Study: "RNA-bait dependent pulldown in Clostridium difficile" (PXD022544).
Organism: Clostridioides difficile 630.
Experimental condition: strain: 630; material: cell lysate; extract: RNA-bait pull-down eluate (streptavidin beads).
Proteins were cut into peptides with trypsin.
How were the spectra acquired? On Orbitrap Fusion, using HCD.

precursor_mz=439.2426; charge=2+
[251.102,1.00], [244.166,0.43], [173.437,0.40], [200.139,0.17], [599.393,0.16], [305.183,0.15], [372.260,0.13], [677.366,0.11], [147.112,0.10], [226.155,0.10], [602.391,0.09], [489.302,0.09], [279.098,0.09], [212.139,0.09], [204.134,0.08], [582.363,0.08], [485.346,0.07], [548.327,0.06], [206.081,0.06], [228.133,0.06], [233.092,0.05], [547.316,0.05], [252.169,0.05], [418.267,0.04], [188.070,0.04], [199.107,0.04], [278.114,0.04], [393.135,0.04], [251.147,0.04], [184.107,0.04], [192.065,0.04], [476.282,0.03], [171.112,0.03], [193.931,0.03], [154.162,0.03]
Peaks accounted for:
147.112	y1
244.166	y2
372.260	y3
485.346	y4
599.393	y5
279.098	b2
393.135	b3
226.155	y2-H2O
582.363	y5-NH3
251.102	a2
200.139	internal NI-CO
228.133	internal NI
278.114	internal YN
Likeliest peptide: DYNIKPK
Chance of being right: 0.98
Mods: none
Chemical formula: C40H64N10O12
Intensity explained: 60%
Bonds covered: 5 of 6
Taxon: Clostridioides difficile
Residues the ladder does not order: D1-Y2